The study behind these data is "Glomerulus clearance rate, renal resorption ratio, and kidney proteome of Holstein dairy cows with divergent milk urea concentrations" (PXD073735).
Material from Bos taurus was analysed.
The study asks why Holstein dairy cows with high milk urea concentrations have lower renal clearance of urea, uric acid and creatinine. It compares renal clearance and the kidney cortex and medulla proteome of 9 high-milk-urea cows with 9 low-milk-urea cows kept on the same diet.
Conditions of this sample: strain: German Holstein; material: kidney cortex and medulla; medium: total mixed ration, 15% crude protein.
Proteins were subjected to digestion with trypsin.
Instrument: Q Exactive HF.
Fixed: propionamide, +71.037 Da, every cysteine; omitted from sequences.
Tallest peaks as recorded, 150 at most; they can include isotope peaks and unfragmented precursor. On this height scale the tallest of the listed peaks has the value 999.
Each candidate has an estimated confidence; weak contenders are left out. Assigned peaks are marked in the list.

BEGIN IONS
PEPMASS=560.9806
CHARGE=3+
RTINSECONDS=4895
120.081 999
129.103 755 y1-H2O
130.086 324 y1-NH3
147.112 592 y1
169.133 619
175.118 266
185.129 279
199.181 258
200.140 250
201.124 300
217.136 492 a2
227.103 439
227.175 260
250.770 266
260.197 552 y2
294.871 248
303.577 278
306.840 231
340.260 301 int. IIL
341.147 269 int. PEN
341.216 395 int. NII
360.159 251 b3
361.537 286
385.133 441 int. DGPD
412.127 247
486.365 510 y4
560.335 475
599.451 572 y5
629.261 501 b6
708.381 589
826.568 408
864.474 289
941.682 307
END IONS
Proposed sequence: IMDGPDPENIILILK
ID confidence: 99%
Elemental formula: C76H129N17O23S
Calculated monoisotopic mass: 1679.9168 Da
Intensity explained: 45%
Bonds covered: 6 of 14
Measured neutral mass: 1679.920 Da